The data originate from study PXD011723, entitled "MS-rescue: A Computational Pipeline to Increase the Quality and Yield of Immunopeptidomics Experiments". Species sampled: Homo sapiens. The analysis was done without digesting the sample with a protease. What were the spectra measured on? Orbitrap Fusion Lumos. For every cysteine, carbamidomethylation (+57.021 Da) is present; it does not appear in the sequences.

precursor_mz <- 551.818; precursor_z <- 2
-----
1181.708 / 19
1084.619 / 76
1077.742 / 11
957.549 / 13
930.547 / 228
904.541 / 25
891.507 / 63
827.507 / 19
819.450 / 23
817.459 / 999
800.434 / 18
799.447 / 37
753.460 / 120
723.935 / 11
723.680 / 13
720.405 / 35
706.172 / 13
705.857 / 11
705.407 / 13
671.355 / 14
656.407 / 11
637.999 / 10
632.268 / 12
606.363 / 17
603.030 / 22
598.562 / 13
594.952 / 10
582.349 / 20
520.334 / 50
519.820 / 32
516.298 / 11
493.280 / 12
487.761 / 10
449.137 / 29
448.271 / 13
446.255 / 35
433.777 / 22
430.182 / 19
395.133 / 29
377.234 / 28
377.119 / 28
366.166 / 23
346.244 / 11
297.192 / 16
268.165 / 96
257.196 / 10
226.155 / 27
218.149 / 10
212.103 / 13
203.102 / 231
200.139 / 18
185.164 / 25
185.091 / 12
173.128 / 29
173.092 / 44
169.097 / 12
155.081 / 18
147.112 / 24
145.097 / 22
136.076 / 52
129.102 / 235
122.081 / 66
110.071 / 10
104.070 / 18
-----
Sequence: ATLPNIM(+15.99)KAK
Assignment confidence: near certain
Theoretical neutral mass: 1101.6216 Da | Precursor neutral mass: 1101.621 Da
Peak annotations:
-----
1181.708 / 19 <none>
1084.619 / 76 <none>
1077.742 / 11 <none>
957.549 / 13 <none>
930.547 / 228 <y8>
904.541 / 25 <none>
891.507 / 63 <none>
827.507 / 19 <none>
819.450 / 23 <none>
817.459 / 999 <y7>
800.434 / 18 <y7-NH3>
799.447 / 37 <none>
753.460 / 120 <y7-CH4SO>
723.935 / 11 <none>
723.680 / 13 <none>
720.405 / 35 <y6>
706.172 / 13 <none>
705.857 / 11 <none>
705.407 / 13 <none>
671.355 / 14 <int PNIM(+15.99)KA>
656.407 / 11 <y6-CH4SO>
637.999 / 10 <none>
632.268 / 12 <none>
606.363 / 17 <y5>
603.030 / 22 <none>
598.562 / 13 <none>
594.952 / 10 <none>
582.349 / 20 <none>
520.334 / 50 <none>
519.820 / 32 <parent-CH4SO++>
516.298 / 11 <y9++>
493.280 / 12 <y4>
487.761 / 10 <none>
449.137 / 29 <none>
448.271 / 13 <none>
446.255 / 35 <none>
433.777 / 22 <none>
430.182 / 19 <none>
395.133 / 29 <none>
377.234 / 28 <none>
377.119 / 28 <none>
366.166 / 23 <none>
346.244 / 11 <y3>
297.192 / 16 <none>
268.165 / 96 <b3-H2O>
257.196 / 10 <none>
226.155 / 27 <none>
218.149 / 10 <y2>
212.103 / 13 <int PN>
203.102 / 231 <none>
200.139 / 18 <y2-H2O>
185.164 / 25 <none>
185.091 / 12 <none>
173.128 / 29 <none>
173.092 / 44 <b2>
169.097 / 12 <none>
155.081 / 18 <b2-H2O>
147.112 / 24 <y1>
145.097 / 22 <a2>
136.076 / 52 <none>
129.102 / 235 <y1-H2O>
122.081 / 66 <none>
110.071 / 10 <none>
104.070 / 18 <none>
-----